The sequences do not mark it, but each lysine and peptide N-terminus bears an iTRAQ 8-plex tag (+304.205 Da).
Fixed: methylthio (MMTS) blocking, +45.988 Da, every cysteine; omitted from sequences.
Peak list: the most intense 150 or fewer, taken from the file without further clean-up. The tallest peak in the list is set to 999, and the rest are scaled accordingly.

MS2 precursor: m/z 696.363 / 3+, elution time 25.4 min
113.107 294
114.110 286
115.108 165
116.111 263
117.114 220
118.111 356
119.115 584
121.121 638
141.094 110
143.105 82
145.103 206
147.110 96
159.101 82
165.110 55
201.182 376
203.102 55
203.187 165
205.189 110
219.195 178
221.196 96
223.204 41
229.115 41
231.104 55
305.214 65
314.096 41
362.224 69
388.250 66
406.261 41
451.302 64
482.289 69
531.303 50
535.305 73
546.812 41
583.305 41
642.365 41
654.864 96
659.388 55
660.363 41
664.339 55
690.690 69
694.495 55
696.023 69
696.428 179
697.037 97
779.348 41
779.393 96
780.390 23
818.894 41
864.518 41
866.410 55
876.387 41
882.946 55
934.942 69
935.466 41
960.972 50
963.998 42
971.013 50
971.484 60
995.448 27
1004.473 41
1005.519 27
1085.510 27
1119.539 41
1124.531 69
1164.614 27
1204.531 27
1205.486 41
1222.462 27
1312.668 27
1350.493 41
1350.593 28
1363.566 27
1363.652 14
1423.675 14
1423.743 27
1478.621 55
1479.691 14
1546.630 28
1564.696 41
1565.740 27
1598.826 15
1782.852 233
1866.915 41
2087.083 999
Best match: TEEDSEEVREQK
Est. probability: 90%
PTMs: only the fixed ones | Elemental formula: C72[13C]14H143N23[15N]2O34 | Monoisotopic mass: 2086.0640 Da | Intensity explained: 52% | Bond coverage: 9 of 11 | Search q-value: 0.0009 | Protein: Hsp90 co-chaperone Cdc37 (CDC37, Q16543) | Location: 136-147 | Observed mass: 2086.067 Da | Order not shown by the fragments: R9-Q11
Fragment matches: precursor (2087.083), reporter ion (121.121), reporter ion (119.115), reporter ion (118.111), reporter ion (113.107), reporter ion (114.110), reporter ion (116.111), reporter ion (117.114), reporter ion (115.108), y8^2+ (654.864), b2 (535.305), y5^2+ (482.289), precursor-NH3^3+ (690.690), whole tag (305.214), b3 (664.339), b5 (866.410), b1 (406.261), y6^2+ (546.812), b11^2+ (818.894), y4 (864.518), b6 (995.448), y9 (1423.743)

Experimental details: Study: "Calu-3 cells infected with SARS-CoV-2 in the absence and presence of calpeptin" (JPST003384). Source organism: Homo sapiens. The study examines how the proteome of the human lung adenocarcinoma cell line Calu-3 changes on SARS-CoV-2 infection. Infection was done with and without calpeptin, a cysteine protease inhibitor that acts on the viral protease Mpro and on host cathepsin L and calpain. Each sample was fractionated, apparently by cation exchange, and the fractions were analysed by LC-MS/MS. Experimental condition: strain: Calu-3; material: cells. Digestion enzyme: trypsin. Acquisition was done on TripleTOF 5600.